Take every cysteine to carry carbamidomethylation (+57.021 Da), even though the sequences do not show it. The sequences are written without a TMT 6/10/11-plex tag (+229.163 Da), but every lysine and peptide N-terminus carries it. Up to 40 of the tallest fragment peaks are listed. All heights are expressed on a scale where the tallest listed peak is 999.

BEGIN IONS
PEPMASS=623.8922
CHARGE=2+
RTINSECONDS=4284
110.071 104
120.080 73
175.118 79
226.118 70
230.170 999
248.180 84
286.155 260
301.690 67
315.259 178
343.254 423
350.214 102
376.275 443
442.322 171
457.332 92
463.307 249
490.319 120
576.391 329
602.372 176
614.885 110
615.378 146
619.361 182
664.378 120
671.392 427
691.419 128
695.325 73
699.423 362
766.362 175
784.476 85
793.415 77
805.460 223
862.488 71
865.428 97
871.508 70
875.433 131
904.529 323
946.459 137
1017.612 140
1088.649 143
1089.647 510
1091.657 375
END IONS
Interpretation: LVNDLSK
Est. probability: 99%
Modifications: only the fixed ones
Precursor mass error: +0.0 ppm
Intensity explained: 53%
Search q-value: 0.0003
Precursor neutral mass: 1245.770 Da
Stretches of unproven order: none
Labelled peaks:
230.170	whole tag
315.259	a1
343.254	b1
376.275	y1
442.322	b2
463.307	y2
576.391	y3
614.885	p-H2O++
615.378	p-NH3++
671.392	b4
691.419	y4
784.476	b5
805.460	y5
871.508	b6
904.529	y6

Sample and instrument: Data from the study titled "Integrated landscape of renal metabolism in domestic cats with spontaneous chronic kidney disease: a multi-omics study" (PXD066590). Source organism: Felis catus. Proteolysis was carried out with trypsin. Instrument for these spectra: Orbitrap Fusion Lumos.